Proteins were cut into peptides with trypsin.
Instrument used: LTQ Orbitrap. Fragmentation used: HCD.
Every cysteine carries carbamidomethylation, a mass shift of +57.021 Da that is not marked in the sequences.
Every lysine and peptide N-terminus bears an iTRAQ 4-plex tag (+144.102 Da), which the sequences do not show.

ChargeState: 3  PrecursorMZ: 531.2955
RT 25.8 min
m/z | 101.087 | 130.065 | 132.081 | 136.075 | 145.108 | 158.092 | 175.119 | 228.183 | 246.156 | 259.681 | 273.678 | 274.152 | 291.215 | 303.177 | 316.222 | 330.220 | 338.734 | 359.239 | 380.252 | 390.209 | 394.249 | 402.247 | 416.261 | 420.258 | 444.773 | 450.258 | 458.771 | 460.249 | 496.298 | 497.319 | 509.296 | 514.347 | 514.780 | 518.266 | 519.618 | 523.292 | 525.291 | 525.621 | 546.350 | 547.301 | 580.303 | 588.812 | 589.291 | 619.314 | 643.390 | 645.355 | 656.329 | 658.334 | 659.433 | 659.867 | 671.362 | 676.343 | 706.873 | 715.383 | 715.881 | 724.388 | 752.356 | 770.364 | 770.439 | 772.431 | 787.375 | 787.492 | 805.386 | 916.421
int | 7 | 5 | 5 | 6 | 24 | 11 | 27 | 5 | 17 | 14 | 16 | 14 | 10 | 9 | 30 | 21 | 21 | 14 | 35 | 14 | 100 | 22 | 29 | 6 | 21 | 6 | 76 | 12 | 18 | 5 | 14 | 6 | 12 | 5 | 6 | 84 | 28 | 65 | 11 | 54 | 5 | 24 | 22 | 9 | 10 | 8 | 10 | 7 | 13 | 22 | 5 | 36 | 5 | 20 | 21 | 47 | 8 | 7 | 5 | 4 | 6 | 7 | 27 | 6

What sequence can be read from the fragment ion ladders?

Neutral precursor mass: 1590.865 Da, from m/z 531.2955 at charge 3+.

From a start of water plus a proton (19.018), the y ions read from the C-terminal end:
y1 175.119: +156.101 = R
y2 303.177: +128.058 = Q
y3 416.261: +113.084 = L/I
y4 547.301: +131.040 = M
y5 676.343: +129.042 = E
y6 805.386: +129.043 = E
From the final y ion to the whole peptide (MH+): 786.49 = an unassigned stretch

The b ladder begins at 1.007 (a proton) and is read from the N-terminus:
b1 274.152: +273.145 = E with the terminal +144.10
b2 546.350: +272.198 = K(+144.10)
b3 659.433: +113.083 = L/I
b4 787.492: +128.059 = Q

EKLQEEMLQR is the matched peptide, and its calculated mass is 1590.864 Da. These steps cannot tell L from I.

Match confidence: firm, 99%
Assigned peaks: 145.11 = intact tag, 158.09 = y1-NH3, 175.12 = y1, 246.16 = a1, 273.68 = b2^2+, 274.15 = b1, 303.18 = y2, 330.22 = b3^2+, 394.25 = b4^2+, 416.26 = y3, 450.26 = b5-NH3^2+, 458.77 = b5^2+, 514.35 = internal-KLQ, 514.78 = b6-NH3^2+, 523.29 = b6^2+, 525.29 = p-H2O^3+, 525.62 = p-NH3^3+, 546.35 = b2, 547.30 = y4, 580.30 = b7-NH3^2+, 588.81 = b7^2+, 643.39 = internal-KLQE, 645.36 = b8^2+, 658.33 = y5-H2O, 659.43 = b3, 659.87 = y9^2+, 676.34 = y5, 787.38 = y6-H2O, 787.49 = b4, 805.39 = y6, 916.42 = y7-NH3